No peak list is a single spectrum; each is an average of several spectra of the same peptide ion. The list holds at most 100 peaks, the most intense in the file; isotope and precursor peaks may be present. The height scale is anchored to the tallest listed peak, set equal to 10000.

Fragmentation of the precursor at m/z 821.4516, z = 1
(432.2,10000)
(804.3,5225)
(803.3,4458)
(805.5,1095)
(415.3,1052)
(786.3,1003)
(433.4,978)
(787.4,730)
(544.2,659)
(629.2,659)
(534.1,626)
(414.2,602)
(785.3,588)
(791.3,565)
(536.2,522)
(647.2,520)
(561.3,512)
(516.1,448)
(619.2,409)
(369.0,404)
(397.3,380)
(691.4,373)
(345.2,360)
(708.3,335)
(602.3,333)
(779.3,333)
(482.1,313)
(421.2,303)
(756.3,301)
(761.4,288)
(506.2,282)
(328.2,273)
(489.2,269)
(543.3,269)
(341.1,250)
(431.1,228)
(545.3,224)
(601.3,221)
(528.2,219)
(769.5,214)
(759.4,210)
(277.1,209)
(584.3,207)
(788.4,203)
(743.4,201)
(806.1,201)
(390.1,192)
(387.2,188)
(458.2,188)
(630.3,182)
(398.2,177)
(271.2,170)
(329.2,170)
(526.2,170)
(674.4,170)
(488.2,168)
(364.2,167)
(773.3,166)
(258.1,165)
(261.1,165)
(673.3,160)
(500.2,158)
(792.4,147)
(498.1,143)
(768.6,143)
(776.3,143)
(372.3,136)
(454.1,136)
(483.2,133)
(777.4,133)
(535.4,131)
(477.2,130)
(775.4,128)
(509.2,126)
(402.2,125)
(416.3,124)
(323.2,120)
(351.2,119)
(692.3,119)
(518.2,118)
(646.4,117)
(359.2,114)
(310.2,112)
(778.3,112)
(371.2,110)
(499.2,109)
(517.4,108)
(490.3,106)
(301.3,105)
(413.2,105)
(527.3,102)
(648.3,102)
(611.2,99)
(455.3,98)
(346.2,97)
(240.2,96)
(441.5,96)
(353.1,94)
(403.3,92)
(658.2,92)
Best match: IFESGLR
Certainty: almost certain
PTMs: none; Calculated monoisotopic mass: 820.4443 Da; Protein: Phenylalanine--tRNA ligase beta subunit (pheT, P07395); Protein positions: 569-575; Organism: Escherichia coli; Order taken from the database: I1-E3, S4-R7
Peak identities:
432.2,y4
433.4,y4 M+1
803.3,precursor-H2O
804.3,precursor-NH3

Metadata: The sample was sourced from Escherichia coli. Fragmentation type: CID. Fragment masses are of low resolution, good to about 0.5 m/z.